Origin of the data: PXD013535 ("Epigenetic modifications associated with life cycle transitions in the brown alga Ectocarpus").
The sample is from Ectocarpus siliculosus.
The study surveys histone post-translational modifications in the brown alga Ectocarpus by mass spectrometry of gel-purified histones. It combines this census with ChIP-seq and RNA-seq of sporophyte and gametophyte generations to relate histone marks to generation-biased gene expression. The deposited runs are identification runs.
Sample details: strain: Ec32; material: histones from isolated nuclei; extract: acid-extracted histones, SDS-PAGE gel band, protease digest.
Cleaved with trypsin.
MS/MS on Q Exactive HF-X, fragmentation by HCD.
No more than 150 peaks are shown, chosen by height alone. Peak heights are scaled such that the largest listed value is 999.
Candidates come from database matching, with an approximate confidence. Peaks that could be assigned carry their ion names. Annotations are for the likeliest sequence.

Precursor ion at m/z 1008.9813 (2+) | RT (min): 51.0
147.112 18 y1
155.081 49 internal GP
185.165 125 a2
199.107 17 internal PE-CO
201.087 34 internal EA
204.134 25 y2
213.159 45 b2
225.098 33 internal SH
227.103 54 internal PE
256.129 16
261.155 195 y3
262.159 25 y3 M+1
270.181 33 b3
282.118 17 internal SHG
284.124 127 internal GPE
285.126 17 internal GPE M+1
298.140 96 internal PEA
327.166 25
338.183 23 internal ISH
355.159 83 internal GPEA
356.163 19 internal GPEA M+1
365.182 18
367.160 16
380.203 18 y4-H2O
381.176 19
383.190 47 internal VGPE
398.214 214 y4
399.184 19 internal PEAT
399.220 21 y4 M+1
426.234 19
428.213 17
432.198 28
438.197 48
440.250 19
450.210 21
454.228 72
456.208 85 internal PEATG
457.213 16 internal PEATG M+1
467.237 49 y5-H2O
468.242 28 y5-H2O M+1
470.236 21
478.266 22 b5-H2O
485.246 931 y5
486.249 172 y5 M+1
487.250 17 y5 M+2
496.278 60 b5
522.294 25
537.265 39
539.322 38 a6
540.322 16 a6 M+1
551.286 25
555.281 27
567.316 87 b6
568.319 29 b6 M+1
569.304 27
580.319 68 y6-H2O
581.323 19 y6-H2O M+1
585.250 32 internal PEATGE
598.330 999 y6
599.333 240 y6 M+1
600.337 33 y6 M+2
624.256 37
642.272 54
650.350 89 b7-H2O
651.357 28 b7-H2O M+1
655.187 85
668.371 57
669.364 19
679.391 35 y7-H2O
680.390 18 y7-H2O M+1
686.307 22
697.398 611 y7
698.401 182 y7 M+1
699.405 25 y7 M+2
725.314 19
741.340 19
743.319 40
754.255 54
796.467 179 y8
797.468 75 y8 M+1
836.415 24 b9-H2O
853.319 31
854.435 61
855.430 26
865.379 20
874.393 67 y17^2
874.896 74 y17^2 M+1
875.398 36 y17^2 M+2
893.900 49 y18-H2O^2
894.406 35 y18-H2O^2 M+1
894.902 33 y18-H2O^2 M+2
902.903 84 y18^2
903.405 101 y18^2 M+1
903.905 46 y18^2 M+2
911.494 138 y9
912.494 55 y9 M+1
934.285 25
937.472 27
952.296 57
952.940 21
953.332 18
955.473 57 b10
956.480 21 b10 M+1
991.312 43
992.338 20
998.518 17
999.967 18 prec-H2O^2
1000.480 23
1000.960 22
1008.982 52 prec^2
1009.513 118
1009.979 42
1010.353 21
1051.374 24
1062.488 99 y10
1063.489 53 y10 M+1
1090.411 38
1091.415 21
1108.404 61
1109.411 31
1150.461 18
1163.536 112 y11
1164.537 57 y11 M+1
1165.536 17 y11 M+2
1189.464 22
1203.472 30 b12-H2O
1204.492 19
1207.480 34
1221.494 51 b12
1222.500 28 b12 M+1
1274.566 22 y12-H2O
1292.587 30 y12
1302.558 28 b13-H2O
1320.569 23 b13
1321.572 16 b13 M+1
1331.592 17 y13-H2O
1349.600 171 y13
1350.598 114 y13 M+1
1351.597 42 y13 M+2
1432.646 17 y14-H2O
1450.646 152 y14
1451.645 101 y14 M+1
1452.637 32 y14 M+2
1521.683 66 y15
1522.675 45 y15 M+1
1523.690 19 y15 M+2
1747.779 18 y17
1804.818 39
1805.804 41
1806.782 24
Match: IVGPEATGETC[Trioxidation]DVVISHGGK
Estimated probability: 90%
Alternative assignments: none
Modified residues: trioxidation on C11
Formula: C83H137N23O33S
Calculated mass: 2015.9470 Da
Error: +0.5 ppm
Backbone bonds with an ion: 17 of 19
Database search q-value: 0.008
Protein's organism: Ectocarpus siliculosus
Observed mass: 2015.948 Da
Residues whose order the peaks leave open: I1-V2, P4-E5